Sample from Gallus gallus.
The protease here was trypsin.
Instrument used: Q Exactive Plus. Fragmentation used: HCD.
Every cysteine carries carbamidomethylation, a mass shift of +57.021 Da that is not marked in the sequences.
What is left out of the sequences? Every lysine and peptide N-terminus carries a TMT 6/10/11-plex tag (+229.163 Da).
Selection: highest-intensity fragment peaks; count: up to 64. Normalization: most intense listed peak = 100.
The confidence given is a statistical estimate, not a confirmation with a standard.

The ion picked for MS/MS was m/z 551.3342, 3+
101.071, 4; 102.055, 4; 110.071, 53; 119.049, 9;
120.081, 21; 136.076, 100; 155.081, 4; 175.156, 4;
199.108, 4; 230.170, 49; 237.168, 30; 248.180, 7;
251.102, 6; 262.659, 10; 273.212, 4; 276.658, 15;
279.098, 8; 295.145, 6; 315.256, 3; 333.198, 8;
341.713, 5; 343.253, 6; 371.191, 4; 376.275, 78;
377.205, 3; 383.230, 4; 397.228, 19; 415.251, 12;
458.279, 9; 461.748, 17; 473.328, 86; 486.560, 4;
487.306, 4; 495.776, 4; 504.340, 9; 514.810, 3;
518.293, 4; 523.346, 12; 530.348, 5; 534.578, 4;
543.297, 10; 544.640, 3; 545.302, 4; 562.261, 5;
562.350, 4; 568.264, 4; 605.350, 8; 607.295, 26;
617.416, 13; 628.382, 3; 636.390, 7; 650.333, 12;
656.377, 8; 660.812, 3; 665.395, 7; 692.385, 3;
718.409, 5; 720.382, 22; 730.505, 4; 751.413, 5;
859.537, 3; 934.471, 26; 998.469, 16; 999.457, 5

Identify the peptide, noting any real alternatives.
* NAHLQEILQK, 0.99

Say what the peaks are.
ion	m/z
y1	376.275
y2	504.340
y3	617.416
y4	730.505
y5	859.537
b2	415.251
b3^2+	276.658
b4	665.395
b4^2+	333.198
b5^2+	397.228
b6^2+	461.748
b7^2+	518.293
y2-NH3	487.306
LQE internal	371.191
Q immonium	101.071
E immonium	102.055
H immonium	110.071
tag ion	230.170

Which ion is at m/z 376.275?
The peak at m/z 376.275 belongs to y1, i.e. the last residue (K), charge 1+.

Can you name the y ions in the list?
y1, y2, y3, y4 and y5.

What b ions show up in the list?
b2, b3, b4, b5, b6 and b7.

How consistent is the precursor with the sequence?
Calculated m/z 551.3347 implies an error of -0.9 ppm.